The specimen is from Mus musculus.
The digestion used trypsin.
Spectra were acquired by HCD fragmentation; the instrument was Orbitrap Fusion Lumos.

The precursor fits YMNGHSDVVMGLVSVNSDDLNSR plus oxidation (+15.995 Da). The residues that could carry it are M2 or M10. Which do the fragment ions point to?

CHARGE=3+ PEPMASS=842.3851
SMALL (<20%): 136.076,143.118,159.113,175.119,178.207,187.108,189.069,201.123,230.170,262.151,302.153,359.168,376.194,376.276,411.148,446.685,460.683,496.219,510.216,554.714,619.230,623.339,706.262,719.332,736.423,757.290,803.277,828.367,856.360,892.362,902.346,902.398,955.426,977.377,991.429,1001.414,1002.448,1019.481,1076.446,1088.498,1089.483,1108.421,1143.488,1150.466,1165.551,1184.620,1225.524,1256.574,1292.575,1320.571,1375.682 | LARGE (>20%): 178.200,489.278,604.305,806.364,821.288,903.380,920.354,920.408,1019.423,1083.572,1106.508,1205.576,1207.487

Localization to M2 is in line with b(7) at 821.288, b(8) at 920.354 and b(9) at 1019.423; localization to M10 is not. Localized to M2: YM(ox)NGHSDVVMGLVSVNSDDLNSR.

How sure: 95%
Next best: YMNGH(ox)SDVVMGLVSVNSDDLNSR [5%]
Marked peaks, assuming the first: y(1) (175.119); y(2) (262.151); y(3) (376.194); y(4) (489.278); y(5) (604.305); y(6) (719.332); y(7) (806.364); y(8) (920.408); y(9) (1019.481); y(10) (1106.508); y(11) (1205.576); y(13) (1375.682); b(5) (619.230); b(6) (706.262); b(7) (821.288); b(7)^2+ (411.148); b(8) (920.354); b(8)^2+ (460.683); b(9) (1019.423); b(9)^2+ (510.216); b(10) (1150.466); b(11) (1207.487); b(12) (1320.571); y(3)-17 (359.168); y(8)-18 (902.398); y(8)-17 (903.380); y(9)-17 (1002.448); y(10)-18 (1088.498); y(10)-17 (1089.483); b(7)-64 (757.290); b(7)-18 (803.277); b(8)-64 (856.360); b(8)-18 (902.346); b(9)-64 (955.426); b(9)-18 (1001.414); b(11)-64 (1143.488); b(12)-64 (1256.574); a(8) (892.362); a(9) (991.429); a(12) (1292.575); int(VS-28) (159.113); int(VS) (187.108); int(MG) (189.069); int(MGL) (302.153); imm Y (136.076)